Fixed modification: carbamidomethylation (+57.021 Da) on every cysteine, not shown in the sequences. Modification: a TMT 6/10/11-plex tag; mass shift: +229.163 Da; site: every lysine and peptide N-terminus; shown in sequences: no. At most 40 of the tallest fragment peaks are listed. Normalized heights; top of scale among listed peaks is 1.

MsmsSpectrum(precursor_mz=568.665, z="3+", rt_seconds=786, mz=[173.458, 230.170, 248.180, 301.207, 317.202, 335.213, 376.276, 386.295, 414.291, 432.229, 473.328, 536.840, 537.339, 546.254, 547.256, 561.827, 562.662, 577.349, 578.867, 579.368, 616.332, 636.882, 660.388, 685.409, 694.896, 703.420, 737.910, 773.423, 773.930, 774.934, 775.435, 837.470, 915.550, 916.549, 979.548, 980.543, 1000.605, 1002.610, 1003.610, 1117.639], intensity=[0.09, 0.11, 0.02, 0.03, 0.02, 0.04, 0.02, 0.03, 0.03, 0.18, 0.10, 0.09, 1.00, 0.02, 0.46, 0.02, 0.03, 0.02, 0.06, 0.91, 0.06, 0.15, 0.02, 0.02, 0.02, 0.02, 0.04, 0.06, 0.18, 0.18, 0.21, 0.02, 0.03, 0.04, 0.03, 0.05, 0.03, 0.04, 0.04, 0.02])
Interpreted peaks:
376.28,y1 +K
473.33,y2 +P
703.42,y4 +TE
579.37,y6++ +PK
636.88,y7++ +D
317.20,b1 +S
432.23,b2 +N[+0.9840]
547.26,b3 +D
616.33,b7++
685.41,y4-H2O
562.66,parent-H2O+++
230.17,intact tag
Shortlist: {"SN[+0.9840]DPKTEPK": 0.99}
Mods: deamidation on N2
Molecular formula: C66[13C]12H129N14[15N]3O24
Calculated mass: 1702.9710 Da
Explained intensity: 46%
Bond coverage: 6 of 8
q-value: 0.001
Protein match: Late cornified envelope-like proline-rich protein 1 (LELP1, Q5T871)
Location: 9-17
Taxon: Homo sapiens
Residues whose order the peaks leave open: P4-K5, T6-E7

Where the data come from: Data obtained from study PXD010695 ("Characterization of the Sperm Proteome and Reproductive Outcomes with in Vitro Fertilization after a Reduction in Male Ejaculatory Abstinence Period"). Species sampled: Homo sapiens. Experimental condition: material: sperm from semen; clinical group: normal. Cleavage enzyme: trypsin. Acquisition: HCD on Orbitrap Fusion.